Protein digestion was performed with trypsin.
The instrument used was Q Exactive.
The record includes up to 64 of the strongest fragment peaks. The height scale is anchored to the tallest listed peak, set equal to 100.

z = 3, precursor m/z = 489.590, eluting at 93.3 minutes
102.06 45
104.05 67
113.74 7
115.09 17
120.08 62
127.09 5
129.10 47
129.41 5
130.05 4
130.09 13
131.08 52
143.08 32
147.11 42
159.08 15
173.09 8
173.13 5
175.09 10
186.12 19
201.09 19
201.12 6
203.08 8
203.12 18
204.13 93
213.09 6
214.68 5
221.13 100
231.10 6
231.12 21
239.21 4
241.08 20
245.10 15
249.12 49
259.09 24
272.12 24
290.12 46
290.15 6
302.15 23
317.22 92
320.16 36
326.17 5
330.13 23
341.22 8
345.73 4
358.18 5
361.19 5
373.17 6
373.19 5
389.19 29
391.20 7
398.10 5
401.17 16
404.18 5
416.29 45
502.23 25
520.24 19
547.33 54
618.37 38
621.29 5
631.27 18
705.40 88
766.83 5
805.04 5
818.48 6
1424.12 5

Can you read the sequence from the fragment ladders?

Converting the precursor at m/z 489.590 (3+) to neutral mass gives 1465.748 Da.

From the C-terminus, the y series, with water plus one proton (19.018) as its origin:
y1 147.11: +128.09 = K
y2 204.13: +57.02 = G
y3 317.22: +113.09 = L/I
y4 416.29: +99.07 = V
y5 547.33: +131.04 = M
y6 618.37: +71.04 = A
y7 705.40: +87.03 = S
y8 818.48: +113.08 = L/I
Beyond the last y ion, up to the whole peptide (MH+): 648.28 = an unassigned stretch

b ladder (N-terminus first), start = proton (1.007):
b2 249.12: +248.11 = tentatively F + T, order unknown
b3 320.16: +71.04 = A
b4 391.20: +71.04 = A
b5 520.24: +129.04 = E

Joining the ladders at b 520.24 and y 818.48: 129.04 = E

Together the steps give (248.11 Da)AAEELSAMVLGK, with each open stretch written as its mass. L = Leu or Ile.

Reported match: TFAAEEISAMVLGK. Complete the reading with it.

Gap 248.11 -> TF (248.116)
Whole peptide: calculated 1465.749 Da, measured 1465.748.

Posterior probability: 99%
Fragment matches:
| m/z | ion |
|---|---|
| 102.06 | immonium E |
| 104.05 | immonium M |
| 115.09 | int(AA-CO) |
| 120.08 | immonium F |
| 129.10 | y1-H2O |
| 130.09 | y1-NH3 |
| 131.08 | int(SA-CO) |
| 143.08 | int(AA) |
| 147.11 | y1 |
| 159.08 | int(SA) |
| 173.09 | int(AE-CO) |
| 173.13 | int(IS-CO) |
| 175.09 | int(AM-CO) |
| 186.12 | y2-H2O |
| 201.09 | int(AE) |
| 201.12 | int(IS) |
| 203.08 | int(AM) |
| 204.13 | y2 |
| 221.13 | a2 |
| 231.10 | int(EE-CO) |
| 231.12 | b2-H2O |
| 241.08 | int(EE-H2O) |
| 249.12 | b2 |
| 259.09 | int(EE) |
| 272.12 | int(AAE) |
| 290.12 | int(SAM) |
| 290.15 | int(FAA) |
| 302.15 | b3-H2O |
| 317.22 | y3 |
| 320.16 | b3 |
| 330.13 | int(AEE) |
| 373.19 | b4-H2O |
| 389.19 | int(SAMV) |
| 391.20 | b4 |
| 401.17 | int(AAEE) |
| 416.29 | y4 |
| 502.23 | b5-H2O |
| 520.24 | b5 |
| 547.33 | y5 |
| 618.37 | y6 |
| 631.27 | b6-H2O |
| 705.40 | y7 |
| 818.48 | y8 |